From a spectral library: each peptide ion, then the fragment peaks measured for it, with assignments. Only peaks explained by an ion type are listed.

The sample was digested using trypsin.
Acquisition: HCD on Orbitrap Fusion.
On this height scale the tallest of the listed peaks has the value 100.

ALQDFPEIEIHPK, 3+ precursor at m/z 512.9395
mz 130.086 intens 6.8 "y1-17"
mz 147.113 intens 14.1 "y1"
mz 157.133 intens 100.0 "a2"
mz 185.128 intens 26.0 "b2"
mz 226.155 intens 9.2 "y2-18"
mz 244.165 intens 58.1 "y2"
mz 380.193 intens 15.5 "internal EIH"
mz 381.224 intens 18.4 "y3"
mz 391.161 intens 18.0 "internal QDF"
mz 428.214 intens 6.9 "b4"
mz 481.768 intens 35.7 "y8^2"
mz 493.276 intens 7.1 "internal IEIH"
mz 494.308 intens 15.6 "y4"
mz 575.282 intens 7.3 "b5"
mz 623.350 intens 35.6 "y5"
mz 667.840 intens 8.4 "y11-18^2"
mz 668.338 intens 9.2 "y11-17^2"
mz 719.371 intens 12.7 "internal PEIEIH"
mz 736.434 intens 28.8 "y6"
mz 865.476 intens 16.3 "y7"
mz 962.528 intens 39.5 "y8"
P(correct): 0.99

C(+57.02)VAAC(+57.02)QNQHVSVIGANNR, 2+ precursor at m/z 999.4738
mz 175.118 intens 29.8 "y1"
mz 232.111 intens 30.8 "a2"
mz 260.106 intens 35.3 "b2"
mz 289.095 intens 13.3 "internal C(+57.02)Q"
mz 289.160 intens 14.0 "y2"
mz 331.143 intens 38.6 "b3"
mz 402.179 intens 13.8 "b4"
mz 531.263 intens 81.3 "y5"
mz 644.345 intens 50.6 "y6"
mz 743.414 intens 17.8 "y7"
mz 830.446 intens 100.0 "y8"
mz 834.406 intens 14.0 "y15^2"
mz 869.921 intens 12.9 "y16^2"
mz 870.420 intens 26.9 "y16^2 isotope"
mz 929.514 intens 47.5 "y9"
mz 990.955 intens 28.5 "prec-17^2"
mz 1066.573 intens 56.9 "y10"
mz 1168.490 intens 18.7 "b10"
mz 1194.631 intens 19.0 "y11"
mz 1436.739 intens 18.5 "y13"
mz 1596.759 intens 18.7 "y14"
P(correct): 0.99